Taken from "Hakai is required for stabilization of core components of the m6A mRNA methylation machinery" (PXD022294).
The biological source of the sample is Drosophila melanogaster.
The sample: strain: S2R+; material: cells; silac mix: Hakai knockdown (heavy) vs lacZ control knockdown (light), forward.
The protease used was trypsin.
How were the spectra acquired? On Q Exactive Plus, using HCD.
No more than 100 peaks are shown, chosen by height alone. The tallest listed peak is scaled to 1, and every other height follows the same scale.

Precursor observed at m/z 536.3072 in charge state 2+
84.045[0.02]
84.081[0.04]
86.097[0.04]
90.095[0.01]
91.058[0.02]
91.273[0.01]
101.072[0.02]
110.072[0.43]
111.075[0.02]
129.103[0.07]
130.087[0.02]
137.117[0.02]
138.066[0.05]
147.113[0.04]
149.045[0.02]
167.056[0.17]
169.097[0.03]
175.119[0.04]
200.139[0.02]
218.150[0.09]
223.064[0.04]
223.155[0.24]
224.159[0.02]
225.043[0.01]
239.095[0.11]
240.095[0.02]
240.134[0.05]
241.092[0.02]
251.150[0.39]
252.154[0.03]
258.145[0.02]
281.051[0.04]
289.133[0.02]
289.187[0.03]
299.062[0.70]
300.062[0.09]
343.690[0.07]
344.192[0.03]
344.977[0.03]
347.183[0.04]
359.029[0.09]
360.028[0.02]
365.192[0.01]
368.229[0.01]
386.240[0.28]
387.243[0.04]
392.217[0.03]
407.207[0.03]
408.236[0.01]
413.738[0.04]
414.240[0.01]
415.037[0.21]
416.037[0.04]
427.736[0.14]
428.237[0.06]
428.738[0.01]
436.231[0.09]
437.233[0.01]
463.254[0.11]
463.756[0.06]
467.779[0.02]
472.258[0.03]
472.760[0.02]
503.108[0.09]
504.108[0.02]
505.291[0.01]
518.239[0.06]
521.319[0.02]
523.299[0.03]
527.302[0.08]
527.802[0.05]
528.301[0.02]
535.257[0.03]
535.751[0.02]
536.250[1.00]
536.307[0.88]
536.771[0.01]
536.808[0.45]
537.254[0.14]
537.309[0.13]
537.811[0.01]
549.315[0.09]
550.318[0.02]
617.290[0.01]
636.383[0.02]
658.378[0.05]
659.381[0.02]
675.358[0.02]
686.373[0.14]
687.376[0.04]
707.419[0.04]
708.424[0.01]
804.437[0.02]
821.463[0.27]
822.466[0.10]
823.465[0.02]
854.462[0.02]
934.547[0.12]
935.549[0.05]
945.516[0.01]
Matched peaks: 147.113 -> y1; 218.150 -> y2; 289.187 -> y3; 386.240 -> y4; 523.299 -> y5; 636.383 -> y6; 707.419 -> y7; 821.463 -> y8; 934.547 -> y9; 467.779 -> y9 2+; 251.150 -> b2; 365.192 -> b3; 436.231 -> b4; 549.315 -> b5; 686.373 -> b6; 343.690 -> b6 2+; 392.217 -> b7 2+; 854.462 -> b8; 427.736 -> b8 2+; 463.254 -> b9 2+; 129.103 -> y1-H2O; 130.087 -> y1-NH3; 200.139 -> y2-H2O; 368.229 -> y4-H2O; 804.437 -> y8-NH3; 347.183 -> b3-H2O; 223.155 -> a2; 408.236 -> a4; 521.319 -> a5; 658.378 -> a6; 527.302 -> parent-H2O 2+; 536.307 -> parent 2+; 169.097 -> internal-PA; 240.134 -> internal-PAA; 84.081 -> K-NH3 immonium; 86.097 -> L/I immonium; 110.072 -> H immonium; 111.075 -> H immonium isotope; 224.159 -> a2 isotope; 252.154 -> b2 isotope; 344.192 -> b6 2+ isotope; 387.243 -> y4 isotope; 428.237 -> b8 2+ isotope; 428.738 -> b8 2+ 2nd isotope; 437.233 -> b4 isotope; 463.756 -> b9 2+ isotope; 527.802 -> parent-H2O 2+ isotope; 528.301 -> parent-H2O 2+ 2nd isotope; 536.808 -> parent 2+ isotope; 537.309 -> parent 2+ 2nd isotope; 537.811 -> parent 2+ 3rd isotope; 550.318 -> b5 isotope; 659.381 -> a6 isotope; 687.376 -> b6 isotope; 708.424 -> y7 isotope; 822.466 -> y8 isotope; 823.465 -> y8 2nd isotope; 935.549 -> y9 isotope
Rank 1: HLNALHPAAK
Posterior probability: 99%
PTMs: none
Molecular formula: C48H78N16O12
Calculated monoisotopic mass: 1070.5985 Da
Error: +1.2 ppm
Source protein: Signal recognition particle receptor subunit alpha homolog (SrpRalpha, Q9U5L1)
Location: 448-457